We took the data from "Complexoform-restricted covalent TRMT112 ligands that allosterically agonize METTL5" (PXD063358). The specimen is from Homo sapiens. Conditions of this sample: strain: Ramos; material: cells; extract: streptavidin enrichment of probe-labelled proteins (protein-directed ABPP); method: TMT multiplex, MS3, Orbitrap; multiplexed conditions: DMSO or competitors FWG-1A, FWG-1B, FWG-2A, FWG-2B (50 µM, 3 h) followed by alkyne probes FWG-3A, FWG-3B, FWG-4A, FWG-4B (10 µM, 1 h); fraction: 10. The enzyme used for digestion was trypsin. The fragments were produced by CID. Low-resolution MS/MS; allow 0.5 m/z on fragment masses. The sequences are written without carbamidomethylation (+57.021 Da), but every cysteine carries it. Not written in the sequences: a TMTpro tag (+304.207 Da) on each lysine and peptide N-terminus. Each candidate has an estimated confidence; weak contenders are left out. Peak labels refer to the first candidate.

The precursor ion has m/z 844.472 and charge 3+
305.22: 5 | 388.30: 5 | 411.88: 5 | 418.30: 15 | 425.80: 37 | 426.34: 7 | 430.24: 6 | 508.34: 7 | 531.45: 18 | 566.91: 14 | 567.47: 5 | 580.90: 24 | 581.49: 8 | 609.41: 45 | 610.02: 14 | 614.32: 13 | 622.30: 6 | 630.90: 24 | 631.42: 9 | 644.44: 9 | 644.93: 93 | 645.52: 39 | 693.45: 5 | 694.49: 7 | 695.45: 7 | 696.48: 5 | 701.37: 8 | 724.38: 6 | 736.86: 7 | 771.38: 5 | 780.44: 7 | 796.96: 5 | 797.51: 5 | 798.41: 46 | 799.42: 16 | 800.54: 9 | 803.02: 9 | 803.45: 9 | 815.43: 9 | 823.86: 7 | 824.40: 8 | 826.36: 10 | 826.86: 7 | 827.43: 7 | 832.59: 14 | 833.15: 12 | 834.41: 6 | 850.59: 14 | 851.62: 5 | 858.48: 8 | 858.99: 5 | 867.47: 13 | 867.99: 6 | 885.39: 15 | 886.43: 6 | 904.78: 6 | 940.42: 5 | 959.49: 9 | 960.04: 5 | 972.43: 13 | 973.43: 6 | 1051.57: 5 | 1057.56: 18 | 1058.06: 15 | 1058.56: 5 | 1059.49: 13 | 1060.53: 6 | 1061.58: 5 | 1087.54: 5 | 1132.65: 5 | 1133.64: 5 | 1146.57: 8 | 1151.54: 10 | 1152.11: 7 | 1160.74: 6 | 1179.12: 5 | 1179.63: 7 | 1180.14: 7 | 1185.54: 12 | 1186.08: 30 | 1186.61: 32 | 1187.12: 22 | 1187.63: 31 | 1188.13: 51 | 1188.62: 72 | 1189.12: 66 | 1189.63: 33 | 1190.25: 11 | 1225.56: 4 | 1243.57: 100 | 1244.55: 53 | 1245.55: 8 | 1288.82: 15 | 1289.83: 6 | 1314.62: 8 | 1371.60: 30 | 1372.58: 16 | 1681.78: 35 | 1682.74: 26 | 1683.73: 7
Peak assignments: 1243.57 y(13), 644.93 b(8)++, 1244.55 y(13) iso1, 798.41 y(8), 609.41 b(7)++, 425.80 b(2)++, 1681.78 y(19), 1371.60 y(15), 1682.74 y(19) iso1, 580.90 b(6)++, 531.45 b(5)++, 1057.56 y(20)++, 1372.58 y(15) iso1, 799.42 y(8) iso1, 1288.82 b(8), 418.30 b(1), 885.39 y(9), 832.59 b(2)-H2O or y(19)-H2O++, 850.59 b(2), 614.32 y(6), 972.43 y(10), 1059.49 y(11), 867.47 b(13)++ or y(9)-H2O, 815.43 b(12)-NH3++ or b(12)-H2O++, 959.49 b(15)++, 824.40 b(12)++, 858.48 b(13)-H2O++, 1314.62 y(14), 1146.57 y(12), 701.37 y(7), 736.86 b(10)++, 973.43 y(10) iso1, 1060.53 y(11) iso1, 886.43 y(9) iso1, 430.24 y(4), 1160.74 b(6), 1289.83 b(8) iso1, 622.30 y(13)++, 851.62 b(2) iso1, 1051.57 b(17)++, 693.45 b(9)++, 1179.12 b(20)++, 1225.56 y(13)-H2O
Sequence: LKPGGVGAPSSSSPSPSPSAR (prob. 0.99)
Calculated monoisotopic mass: 2530.4000 Da
Bond coverage: 15 of 20
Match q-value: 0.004
Organism: Homo sapiens
Order not shown by the fragments: P3-G5, P16-S17, P18-A20